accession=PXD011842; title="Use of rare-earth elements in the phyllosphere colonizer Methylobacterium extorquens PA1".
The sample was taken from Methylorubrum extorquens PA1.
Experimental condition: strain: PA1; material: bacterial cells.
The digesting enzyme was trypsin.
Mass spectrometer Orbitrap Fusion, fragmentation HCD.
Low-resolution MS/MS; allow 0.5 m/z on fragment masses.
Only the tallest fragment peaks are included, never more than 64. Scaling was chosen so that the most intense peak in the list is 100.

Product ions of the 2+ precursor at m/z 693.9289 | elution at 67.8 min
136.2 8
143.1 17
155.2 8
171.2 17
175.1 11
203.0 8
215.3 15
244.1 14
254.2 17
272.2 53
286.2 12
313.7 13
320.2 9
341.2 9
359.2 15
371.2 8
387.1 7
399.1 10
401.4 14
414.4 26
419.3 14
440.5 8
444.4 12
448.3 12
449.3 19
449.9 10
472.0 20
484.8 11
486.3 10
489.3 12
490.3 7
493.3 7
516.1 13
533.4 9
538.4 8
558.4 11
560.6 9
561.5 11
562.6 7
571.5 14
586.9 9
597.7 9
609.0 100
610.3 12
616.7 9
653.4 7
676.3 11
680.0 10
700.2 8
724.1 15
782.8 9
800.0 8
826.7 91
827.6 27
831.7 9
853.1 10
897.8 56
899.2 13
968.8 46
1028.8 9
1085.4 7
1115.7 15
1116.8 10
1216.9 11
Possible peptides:
1) GITFAAPLKVTLR - 99%
Modified residues: none
Formula: C65H111N17O16
Calculated monoisotopic mass: 1385.8395 Da
Species: Methylorubrum extorquens
Peak labels:
143.1: a2
171.2: b2
175.1: y1
244.1: a3
254.2: b3-H2O
272.2: b3
371.2: y3-H2O
401.4: b4-H2O
419.3: b4
449.3: y8²⁺
484.8: y9²⁺
558.4: y10²⁺
561.5: b6
609.0: y11²⁺
616.7: y5
826.7: y7
827.6: y7 13C
897.8: y8
968.8: y9
1115.7: y10
1116.8: y10 13C
1216.9: y11